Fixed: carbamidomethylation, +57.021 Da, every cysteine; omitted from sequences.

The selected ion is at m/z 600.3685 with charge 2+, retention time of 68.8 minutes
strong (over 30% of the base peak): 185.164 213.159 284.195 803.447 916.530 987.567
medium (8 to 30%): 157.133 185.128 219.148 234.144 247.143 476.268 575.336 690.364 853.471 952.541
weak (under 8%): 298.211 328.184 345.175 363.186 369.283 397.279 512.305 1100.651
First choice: VLAILDVLESK, confident, 99%
Formula: C55H98N12O17 | Precursor mass error: +4.3 ppm | Intensity explained: 91% | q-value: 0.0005 | Observed mass: 1198.722 Da
Peak identities: 185.164 is a2; 987.567 is y9; 213.159 is b2; 803.447 is y7; 284.195 is b3; 916.530 is y8; 690.364 is y6; 575.336 is y5; 476.268 is y4; 157.133 is int(LA-CO); 234.144 is y2; 185.128 is int(LA); 363.186 is y3; 345.175 is y3-H2O; 328.184 is int(LDV); 369.283 is a4; 397.279 is b4; 1100.651 is y10; 298.211 is int(LAI)

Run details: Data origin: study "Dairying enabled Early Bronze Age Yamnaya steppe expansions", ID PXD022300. Conditions of this sample: organism: Homo sapiens; material: dental calculus (ancient). The peptides result from digestion with trypsin. The mass spectrometer used for acquisition was Q Exactive HF.